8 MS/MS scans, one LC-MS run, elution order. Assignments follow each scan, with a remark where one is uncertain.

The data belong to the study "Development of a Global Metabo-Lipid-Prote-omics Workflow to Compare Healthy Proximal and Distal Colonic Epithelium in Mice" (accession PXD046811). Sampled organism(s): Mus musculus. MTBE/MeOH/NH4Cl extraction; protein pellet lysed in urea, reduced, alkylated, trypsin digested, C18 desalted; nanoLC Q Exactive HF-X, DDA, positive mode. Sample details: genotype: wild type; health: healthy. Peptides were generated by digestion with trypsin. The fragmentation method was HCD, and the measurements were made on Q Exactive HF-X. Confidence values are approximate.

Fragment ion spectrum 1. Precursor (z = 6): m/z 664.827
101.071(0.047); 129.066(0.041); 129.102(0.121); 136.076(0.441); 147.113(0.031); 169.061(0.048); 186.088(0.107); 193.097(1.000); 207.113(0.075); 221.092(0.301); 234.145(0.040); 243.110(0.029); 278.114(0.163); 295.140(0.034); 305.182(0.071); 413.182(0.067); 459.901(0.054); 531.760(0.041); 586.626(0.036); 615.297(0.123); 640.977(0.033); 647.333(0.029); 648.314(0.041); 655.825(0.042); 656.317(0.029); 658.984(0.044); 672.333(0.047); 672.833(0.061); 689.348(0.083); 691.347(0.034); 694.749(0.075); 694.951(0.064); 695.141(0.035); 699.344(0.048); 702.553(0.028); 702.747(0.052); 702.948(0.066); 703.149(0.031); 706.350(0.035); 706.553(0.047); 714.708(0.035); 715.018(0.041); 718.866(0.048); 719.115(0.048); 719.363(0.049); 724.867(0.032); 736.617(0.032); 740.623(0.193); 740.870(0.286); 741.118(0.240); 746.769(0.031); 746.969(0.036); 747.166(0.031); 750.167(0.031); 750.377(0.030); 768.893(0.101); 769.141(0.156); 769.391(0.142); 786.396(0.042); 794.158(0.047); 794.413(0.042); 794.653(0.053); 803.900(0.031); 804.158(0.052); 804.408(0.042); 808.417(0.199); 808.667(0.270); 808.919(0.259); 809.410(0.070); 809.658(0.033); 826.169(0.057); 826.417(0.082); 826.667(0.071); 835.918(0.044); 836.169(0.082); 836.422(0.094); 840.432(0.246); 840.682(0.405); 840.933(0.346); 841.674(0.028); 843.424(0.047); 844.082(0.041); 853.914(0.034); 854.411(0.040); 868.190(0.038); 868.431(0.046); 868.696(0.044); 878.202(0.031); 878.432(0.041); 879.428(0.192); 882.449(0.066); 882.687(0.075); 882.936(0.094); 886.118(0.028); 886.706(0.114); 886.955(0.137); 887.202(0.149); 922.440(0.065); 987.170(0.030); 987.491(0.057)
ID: GYGYGQGAGTLSTDKGESLGIKHEEAPGHRPTTNPN[Deamidated]ASK, probability 60%; alternatively GYGYGQGAGTLSTDKGESLGIKHEEAPGHRPTTN[Deamidated]PNASK, probability 25%
The fragments leave the site open.
Ions assigned (best match): 147.113 (y1) | 234.145 (y2) | 305.182 (y3) | 689.348 (y13++) | 459.901 (y13+++) | 724.867 (y14++) | 853.914 (y16++) | 922.440 (y17++) | 615.297 (y17+++) | 843.424 (y24+++) | 886.118 (y25+++) | 221.092 (b2) | 278.114 (b3) | 129.102 (y1-H2O) | 193.097 (a2) | 186.088 (int. GAG) | 243.110 (int. GQG) | 101.071 (Imm-Q) | 136.076 (Imm-Y) | 854.411 (y16++ iso1)

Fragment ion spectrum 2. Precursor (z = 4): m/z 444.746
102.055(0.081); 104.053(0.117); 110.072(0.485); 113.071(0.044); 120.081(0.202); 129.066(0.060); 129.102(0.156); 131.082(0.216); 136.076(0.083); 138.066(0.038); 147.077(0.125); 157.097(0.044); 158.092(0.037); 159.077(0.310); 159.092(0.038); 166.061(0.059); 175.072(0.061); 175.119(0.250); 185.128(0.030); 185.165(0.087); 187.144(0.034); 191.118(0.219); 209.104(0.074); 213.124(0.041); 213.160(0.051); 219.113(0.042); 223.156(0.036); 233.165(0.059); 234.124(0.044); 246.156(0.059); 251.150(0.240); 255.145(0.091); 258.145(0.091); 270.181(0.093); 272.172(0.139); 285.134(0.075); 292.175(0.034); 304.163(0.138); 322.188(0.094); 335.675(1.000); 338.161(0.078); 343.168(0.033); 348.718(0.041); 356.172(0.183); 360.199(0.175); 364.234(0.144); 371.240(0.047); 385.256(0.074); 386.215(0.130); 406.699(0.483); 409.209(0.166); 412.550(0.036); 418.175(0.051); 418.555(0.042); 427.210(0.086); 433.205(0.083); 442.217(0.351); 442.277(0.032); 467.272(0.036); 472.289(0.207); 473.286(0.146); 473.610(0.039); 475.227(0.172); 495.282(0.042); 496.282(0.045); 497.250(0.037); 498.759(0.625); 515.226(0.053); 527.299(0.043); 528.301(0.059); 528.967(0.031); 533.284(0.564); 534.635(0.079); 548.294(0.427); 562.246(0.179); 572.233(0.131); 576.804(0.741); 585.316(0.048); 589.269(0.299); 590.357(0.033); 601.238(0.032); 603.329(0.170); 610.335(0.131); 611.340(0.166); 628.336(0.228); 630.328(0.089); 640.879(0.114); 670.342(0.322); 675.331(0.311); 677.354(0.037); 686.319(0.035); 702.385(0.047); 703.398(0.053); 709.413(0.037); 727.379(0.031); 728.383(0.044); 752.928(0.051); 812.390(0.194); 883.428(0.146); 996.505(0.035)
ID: VFFRAGVLAHLEEER picked at isotope +3, probability 99%
Ions assigned: 175.119 (y1) | 304.163 (y2) | 433.205 (y3) | 562.246 (y4) | 675.331 (y5) | 812.390 (y6) | 406.699 (y6++) | 883.428 (y7) | 442.217 (y7++) | 996.505 (y8) | 498.759 (y8++) | 548.294 (y9++) | 576.804 (y10++) | 158.092 (y1-NH3) | 533.284 (b4-NH3) | 129.066 (int. AG) | 129.102 (int. GV-CO) | 157.097 (int. GV) | 185.128 (int. LA) | 185.165 (int. VL-CO) | 209.104 (int. AH) | 213.160 (int. VL) | 223.156 (int. HL-CO) | 251.150 (int. HL) | 270.181 (int. GVL) | 322.188 (int. LAH) | 102.055 (Imm-E) | 110.072 (Imm-H) | 120.081 (Imm-F)

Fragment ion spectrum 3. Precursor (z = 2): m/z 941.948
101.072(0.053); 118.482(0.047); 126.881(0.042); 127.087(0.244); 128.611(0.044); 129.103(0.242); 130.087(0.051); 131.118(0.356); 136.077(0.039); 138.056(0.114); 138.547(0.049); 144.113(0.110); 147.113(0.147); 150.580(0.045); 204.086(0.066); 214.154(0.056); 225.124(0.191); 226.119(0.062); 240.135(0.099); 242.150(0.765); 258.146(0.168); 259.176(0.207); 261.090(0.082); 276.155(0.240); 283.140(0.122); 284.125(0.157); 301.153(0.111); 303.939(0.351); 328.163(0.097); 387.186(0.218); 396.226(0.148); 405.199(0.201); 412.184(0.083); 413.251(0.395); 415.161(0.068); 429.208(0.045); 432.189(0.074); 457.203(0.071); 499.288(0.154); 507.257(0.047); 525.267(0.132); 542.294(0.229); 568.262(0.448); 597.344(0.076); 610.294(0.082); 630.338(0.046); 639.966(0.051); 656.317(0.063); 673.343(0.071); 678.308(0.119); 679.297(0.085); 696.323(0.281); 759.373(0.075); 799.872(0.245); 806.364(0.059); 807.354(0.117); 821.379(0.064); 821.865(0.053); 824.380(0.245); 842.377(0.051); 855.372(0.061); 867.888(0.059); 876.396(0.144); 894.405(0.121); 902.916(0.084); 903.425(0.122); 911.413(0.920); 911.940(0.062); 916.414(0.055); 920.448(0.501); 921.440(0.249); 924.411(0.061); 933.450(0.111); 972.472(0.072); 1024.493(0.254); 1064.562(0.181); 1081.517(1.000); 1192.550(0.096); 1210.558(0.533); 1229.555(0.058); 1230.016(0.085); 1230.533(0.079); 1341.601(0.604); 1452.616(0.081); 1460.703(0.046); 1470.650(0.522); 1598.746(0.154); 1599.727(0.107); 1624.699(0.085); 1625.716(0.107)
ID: LQK[Carbamyl]EMEGLSQQYEEK, probability 90%
Ions assigned: 147.113 (y1) | 276.155 (y2) | 405.199 (y3) | 568.262 (y4) | 696.323 (y5) | 824.380 (y6) | 911.413 (y7) | 1024.493 (y8) | 1081.517 (y9) | 1210.558 (y10) | 1341.601 (y11) | 1470.650 (y12) | 821.379 (y13++) | 242.150 (b2) | 413.251 (b3) | 542.294 (b4) | 129.103 (y1-H2O) | 130.087 (y1-NH3) | 258.146 (y2-H2O) | 387.186 (y3-H2O) | 678.308 (y5-H2O) | 679.297 (y5-NH3) | 806.364 (y6-H2O) | 807.354 (y6-NH3) | 1192.550 (y10-H2O) | 876.396 (y14-H2O++) | 225.124 (b2-NH3) | 396.226 (b3-NH3) | 525.267 (b4-NH3) | 842.377 (b7-NH3) | 214.154 (a2) | 261.090 (int. EM) | 283.140 (int. K[Carbamyl]E-H2O) | 301.153 (int. K[Carbamyl]E) | 429.208 (int. QK[Carbamyl]E) | 432.189 (int. K[Carbamyl]EM) | 101.072 (Imm-Q) | 136.077 (Imm-Y)

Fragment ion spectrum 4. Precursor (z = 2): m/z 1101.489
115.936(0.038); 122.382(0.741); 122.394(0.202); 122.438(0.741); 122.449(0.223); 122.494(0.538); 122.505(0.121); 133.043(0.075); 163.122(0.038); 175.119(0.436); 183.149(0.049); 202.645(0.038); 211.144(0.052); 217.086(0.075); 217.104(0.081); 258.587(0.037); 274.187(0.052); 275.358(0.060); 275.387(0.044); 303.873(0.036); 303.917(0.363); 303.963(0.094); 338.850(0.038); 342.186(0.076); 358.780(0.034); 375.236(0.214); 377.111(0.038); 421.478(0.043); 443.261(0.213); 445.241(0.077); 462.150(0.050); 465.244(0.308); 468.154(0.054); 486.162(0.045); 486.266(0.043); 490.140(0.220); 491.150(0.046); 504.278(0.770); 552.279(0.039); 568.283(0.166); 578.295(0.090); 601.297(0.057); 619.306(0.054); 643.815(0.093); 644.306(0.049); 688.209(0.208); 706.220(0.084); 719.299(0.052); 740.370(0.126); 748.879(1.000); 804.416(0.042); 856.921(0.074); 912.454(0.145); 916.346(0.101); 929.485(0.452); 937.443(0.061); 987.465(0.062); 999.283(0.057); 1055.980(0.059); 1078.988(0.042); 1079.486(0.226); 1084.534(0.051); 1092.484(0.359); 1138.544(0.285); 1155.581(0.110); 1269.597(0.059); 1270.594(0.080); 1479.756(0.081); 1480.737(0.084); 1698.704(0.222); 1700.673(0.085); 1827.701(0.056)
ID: C[Pyro-carbamidomethyl]SVC[Carbamidomethyl]SEPIMPEPGRDETVR, probability 70%
Ions assigned: 175.119 (y1) | 274.187 (y2) | 375.236 (y3) | 504.278 (y4) | 619.306 (y5) | 929.485 (y8) | 1155.581 (y10) | 578.295 (y10++) | 643.815 (y11++) | 748.879 (y13++) | 856.921 (y15++) | 490.140 (b4) | 706.220 (b6) | 916.346 (b8) | 1698.704 (b15) | 486.266 (y4-H2O) | 601.297 (y5-H2O) | 912.454 (y8-NH3) | 1138.544 (y10-NH3) | 1269.597 (y11-NH3) | 740.370 (y13-NH3++) | 688.209 (b6-H2O) | 462.150 (a4) | 1092.484 (p-H2O++) | 183.149 (int. PI-CO) | 211.144 (int. PI) | 342.186 (int. PIM) | 377.111 (int. C[Carbamidomethyl]SE) | 568.283 (int. PIMPE) | 133.043 (Imm-C(cam)) | 1270.594 (y11-NH3 iso1)

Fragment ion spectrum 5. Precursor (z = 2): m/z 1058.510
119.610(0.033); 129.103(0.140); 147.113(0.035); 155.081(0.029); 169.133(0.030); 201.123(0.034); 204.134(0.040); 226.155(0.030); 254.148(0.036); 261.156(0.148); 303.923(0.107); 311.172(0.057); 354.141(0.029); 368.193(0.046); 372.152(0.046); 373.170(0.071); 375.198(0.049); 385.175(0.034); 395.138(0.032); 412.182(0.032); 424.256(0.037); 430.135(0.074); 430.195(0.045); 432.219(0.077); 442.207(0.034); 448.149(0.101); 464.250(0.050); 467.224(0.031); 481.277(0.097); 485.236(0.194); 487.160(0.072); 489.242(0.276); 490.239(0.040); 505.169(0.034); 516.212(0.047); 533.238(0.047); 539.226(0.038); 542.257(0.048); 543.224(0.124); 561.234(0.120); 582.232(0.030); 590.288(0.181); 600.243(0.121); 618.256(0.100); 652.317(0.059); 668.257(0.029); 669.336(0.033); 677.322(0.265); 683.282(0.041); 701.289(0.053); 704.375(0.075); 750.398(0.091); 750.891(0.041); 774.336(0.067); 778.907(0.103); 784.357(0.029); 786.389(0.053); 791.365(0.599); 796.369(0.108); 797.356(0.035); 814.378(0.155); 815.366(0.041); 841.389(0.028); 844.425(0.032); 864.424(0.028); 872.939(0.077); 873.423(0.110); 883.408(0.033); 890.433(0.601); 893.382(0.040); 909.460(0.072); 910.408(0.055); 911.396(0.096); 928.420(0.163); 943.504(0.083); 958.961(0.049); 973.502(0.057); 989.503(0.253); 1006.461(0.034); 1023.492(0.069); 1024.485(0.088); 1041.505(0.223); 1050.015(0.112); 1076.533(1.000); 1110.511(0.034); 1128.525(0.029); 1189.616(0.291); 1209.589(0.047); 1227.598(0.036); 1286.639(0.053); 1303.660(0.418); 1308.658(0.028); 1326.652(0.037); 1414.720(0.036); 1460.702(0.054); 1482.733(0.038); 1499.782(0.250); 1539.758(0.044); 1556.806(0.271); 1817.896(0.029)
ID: not identified

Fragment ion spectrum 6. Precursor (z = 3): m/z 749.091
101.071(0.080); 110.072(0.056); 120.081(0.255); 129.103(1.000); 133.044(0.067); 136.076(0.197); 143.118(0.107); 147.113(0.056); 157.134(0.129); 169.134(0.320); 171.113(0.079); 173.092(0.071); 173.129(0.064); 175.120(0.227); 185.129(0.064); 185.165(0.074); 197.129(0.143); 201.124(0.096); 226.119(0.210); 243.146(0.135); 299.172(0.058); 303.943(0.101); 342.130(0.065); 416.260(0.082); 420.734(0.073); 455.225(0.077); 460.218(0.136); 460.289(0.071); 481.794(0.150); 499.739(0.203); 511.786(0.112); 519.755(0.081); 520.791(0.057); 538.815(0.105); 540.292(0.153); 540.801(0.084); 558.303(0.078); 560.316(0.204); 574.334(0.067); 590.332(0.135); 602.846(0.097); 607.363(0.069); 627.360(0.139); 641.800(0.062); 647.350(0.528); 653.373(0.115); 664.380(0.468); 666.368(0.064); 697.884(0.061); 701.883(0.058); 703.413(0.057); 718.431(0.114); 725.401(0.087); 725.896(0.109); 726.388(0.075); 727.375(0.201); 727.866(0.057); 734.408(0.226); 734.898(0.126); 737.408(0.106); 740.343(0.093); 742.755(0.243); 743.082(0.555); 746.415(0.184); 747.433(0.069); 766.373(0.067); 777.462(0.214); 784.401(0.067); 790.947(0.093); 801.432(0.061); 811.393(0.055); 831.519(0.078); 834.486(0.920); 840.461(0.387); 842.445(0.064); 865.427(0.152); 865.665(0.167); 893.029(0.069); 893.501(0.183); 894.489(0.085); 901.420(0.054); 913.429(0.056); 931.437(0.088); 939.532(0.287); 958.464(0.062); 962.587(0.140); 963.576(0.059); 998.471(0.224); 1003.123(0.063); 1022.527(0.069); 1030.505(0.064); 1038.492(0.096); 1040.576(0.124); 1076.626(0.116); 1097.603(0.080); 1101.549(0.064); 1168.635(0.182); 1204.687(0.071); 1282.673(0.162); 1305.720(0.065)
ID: [Carbamyl]-SSSRPVALVTGANKGIGFAITR, probability 85%
Ions assigned: 175.120 (y1) | 460.289 (y4) | 607.363 (y5) | 664.380 (y6) | 777.462 (y7) | 834.486 (y8) | 962.587 (y9) | 481.794 (y9++) | 1076.626 (y10) | 538.815 (y10++) | 574.334 (y11++) | 1204.687 (y12) | 602.846 (y12++) | 1305.720 (y13) | 653.373 (y13++) | 893.029 (y18++) | 734.898 (b15++) | 590.332 (y5-NH3) | 647.350 (y6-NH3) | 540.801 (b11-H2O++) | 697.884 (b14-NH3++) | 725.896 (b15-H2O++) | 726.388 (b15-NH3++) | 743.082 (p-H2O+++) | 120.081 (Imm-F)

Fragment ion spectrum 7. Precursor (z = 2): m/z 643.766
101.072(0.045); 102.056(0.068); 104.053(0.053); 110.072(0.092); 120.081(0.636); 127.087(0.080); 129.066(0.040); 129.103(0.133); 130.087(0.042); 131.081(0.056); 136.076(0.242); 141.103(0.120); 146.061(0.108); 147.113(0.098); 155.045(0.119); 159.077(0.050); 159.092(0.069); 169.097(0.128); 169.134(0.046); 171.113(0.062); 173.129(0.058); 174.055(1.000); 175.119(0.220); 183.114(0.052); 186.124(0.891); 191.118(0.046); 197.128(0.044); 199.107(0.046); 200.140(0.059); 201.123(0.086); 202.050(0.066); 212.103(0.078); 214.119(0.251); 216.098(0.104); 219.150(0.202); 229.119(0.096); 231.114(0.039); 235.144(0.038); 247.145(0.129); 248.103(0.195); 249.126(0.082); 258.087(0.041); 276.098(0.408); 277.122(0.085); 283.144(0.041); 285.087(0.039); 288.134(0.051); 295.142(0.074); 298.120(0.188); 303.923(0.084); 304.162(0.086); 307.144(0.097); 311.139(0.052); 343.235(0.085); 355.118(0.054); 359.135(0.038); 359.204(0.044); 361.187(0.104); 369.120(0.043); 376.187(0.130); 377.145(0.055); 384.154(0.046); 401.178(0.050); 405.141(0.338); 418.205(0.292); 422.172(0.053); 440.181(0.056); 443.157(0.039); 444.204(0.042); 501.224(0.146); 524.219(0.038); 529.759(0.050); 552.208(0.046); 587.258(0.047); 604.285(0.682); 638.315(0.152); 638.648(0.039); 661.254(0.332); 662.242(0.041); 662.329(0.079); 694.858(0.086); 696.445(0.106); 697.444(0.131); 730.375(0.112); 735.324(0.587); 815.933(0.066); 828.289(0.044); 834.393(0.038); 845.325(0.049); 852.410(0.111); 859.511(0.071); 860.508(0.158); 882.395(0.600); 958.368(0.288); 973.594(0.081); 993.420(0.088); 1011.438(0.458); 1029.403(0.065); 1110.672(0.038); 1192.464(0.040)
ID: GW[Dioxidation]EFMWNER, probability 90%
Ions assigned: 175.119 (y1) | 304.162 (y2) | 418.205 (y3) | 604.285 (y4) | 735.324 (y5) | 882.395 (y6) | 1011.438 (y7) | 276.098 (b2) | 405.141 (b3) | 552.208 (b4) | 401.178 (y3-NH3) | 587.258 (y4-NH3) | 993.420 (y7-H2O) | 258.087 (b2-H2O) | 248.103 (a2) | 377.145 (a3) | 102.056 (Imm-E) | 104.053 (Imm-M) | 120.081 (Imm-F) | 159.092 (Imm-W)

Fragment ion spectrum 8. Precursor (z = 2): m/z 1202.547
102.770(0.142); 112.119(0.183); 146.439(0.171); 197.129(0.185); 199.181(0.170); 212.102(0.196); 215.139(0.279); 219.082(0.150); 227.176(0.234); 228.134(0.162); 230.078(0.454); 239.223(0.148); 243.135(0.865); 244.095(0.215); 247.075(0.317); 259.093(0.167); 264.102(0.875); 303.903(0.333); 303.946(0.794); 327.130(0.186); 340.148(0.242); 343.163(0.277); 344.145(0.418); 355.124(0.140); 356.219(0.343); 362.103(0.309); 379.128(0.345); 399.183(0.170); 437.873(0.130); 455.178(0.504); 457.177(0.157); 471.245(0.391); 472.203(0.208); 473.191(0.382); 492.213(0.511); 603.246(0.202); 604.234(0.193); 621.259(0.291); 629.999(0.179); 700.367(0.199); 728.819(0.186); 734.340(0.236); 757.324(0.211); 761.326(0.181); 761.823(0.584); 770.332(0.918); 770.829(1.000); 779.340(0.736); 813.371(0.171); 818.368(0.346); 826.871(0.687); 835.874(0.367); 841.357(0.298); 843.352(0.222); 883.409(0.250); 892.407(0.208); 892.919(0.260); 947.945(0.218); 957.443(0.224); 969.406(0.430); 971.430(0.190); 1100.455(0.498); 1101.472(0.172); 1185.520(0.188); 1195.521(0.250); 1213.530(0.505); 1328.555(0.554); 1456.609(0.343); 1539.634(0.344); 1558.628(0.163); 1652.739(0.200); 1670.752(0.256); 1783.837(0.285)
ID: EENLSMHQMLDQTLLELN[Deamidated]NM, probability 95%
Ions assigned: 264.102 (y2) | 379.128 (y3) | 492.213 (y4) | 621.259 (y5) | 734.340 (y6) | 259.093 (b2) | 841.357 (b7) | 969.406 (b8) | 1100.455 (b9) | 1213.530 (b10) | 1328.555 (b11) | 1456.609 (b12) | 728.819 (b12++) | 779.340 (b13++) | 1670.752 (b14) | 835.874 (b14++) | 1783.837 (b15) | 892.407 (b15++) | 247.075 (y2-NH3) | 362.103 (y3-NH3) | 603.246 (y5-H2O) | 604.234 (y5-NH3) | 355.124 (b3-H2O) | 1195.521 (b10-H2O) | 1539.634 (b13-H2O) | 770.332 (b13-H2O++) | 770.829 (b13-NH3++) | 1652.739 (b14-H2O) | 826.871 (b14-H2O++) | 883.409 (b15-H2O++) | 947.945 (b16-H2O++) | 197.129 (int. TL-H2O) | 199.181 (int. LL-CO) | 215.139 (int. TL) | 219.082 (int. SM) | 227.176 (int. LL) | 228.134 (int. NL) | 230.078 (int. N[Deamidated]N) | 243.135 (int. LE) | 244.095 (int. EN) | 343.163 (int. LN[Deamidated]N) | 356.219 (int. LLE) | 471.245 (int. LELN[Deamidated]) | 472.203 (int. ELN[Deamidated]N)